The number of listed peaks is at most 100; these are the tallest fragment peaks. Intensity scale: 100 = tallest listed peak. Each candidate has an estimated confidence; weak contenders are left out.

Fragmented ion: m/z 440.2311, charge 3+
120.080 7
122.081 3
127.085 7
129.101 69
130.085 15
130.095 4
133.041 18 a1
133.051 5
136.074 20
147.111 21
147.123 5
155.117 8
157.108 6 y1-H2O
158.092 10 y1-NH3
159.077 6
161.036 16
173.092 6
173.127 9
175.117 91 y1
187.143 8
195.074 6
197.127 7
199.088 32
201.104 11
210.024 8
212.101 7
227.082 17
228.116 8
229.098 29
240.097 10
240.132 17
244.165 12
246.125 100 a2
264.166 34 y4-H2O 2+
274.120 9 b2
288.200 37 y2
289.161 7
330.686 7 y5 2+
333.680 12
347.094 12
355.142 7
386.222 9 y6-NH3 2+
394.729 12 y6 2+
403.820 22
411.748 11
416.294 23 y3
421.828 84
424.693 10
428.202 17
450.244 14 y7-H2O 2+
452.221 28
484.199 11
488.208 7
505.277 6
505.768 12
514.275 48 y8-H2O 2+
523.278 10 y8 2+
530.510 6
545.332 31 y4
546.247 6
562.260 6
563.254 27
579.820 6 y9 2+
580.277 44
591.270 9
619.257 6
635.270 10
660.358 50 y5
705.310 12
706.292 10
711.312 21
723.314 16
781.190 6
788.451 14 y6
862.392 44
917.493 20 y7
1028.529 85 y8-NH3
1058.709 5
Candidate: C(cam)IQEKDEKLR
Assignment confidence: 0.99
Monoisotopic mass: 1317.6711 Da | Mass error: +0.3 ppm | Precursor neutral mass: 1317.671 Da

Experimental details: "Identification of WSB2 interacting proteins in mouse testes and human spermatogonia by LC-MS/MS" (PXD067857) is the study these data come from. The study covers Homo sapiens and Mus musculus. Anti-WSB2 or IgG immunoprecipitation with Protein A Dynabeads, SDS elution, SDS-PAGE, in-gel reduction, alkylation and trypsin digestion, C18 StageTip cleanup; Orbitrap Fusion Lumos HCD, label-free quantification. Sample details: material: testis lysate; treatment: anti-WSB2 pull-down. Proteins were digested with trypsin. Data acquired on Orbitrap Fusion Lumos. The peak lists were processed by MaxQuant, which moves fragments of known charge to their 1+ m/z.